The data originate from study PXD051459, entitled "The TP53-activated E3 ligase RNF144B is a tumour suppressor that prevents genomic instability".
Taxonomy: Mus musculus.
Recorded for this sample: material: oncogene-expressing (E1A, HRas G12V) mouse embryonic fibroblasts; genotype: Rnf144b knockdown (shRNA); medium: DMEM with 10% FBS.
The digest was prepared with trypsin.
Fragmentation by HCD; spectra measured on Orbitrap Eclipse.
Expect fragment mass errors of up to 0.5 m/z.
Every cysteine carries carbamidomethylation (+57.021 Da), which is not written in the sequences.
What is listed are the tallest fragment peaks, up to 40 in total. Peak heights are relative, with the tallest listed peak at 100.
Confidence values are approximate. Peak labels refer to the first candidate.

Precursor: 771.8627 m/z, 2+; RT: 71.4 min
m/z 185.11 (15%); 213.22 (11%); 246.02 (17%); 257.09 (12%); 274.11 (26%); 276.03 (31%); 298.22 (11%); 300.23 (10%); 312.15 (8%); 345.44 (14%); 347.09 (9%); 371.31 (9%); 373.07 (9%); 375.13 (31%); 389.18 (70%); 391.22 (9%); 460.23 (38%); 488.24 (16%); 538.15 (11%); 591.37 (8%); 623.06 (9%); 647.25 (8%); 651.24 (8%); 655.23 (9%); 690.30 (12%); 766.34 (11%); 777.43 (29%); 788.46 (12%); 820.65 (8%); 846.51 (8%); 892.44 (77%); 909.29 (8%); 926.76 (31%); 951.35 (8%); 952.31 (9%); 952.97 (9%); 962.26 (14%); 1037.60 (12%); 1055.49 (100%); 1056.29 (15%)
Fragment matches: 246.02 [a2 or y2]; 257.09 [b2-NH3]; 274.11 [b2]; 389.18 [b3]; 460.23 [y4]; 488.24 [b4]; 591.37 [y5]; 651.24 [b5]; 690.30 [y6]; 766.34 [b6]; 777.43 [y7]; 892.44 [y8]; 952.31 [b8]; 1055.49 [y9]; 1056.29 [y9 iso1]
Leading candidate: ICDVYN[Deamidated]SVMDVVK, 99%
Error: +0.2 ppm
Share of listed intensity explained: 59%
Order taken from the database: I1-C2, D10-K13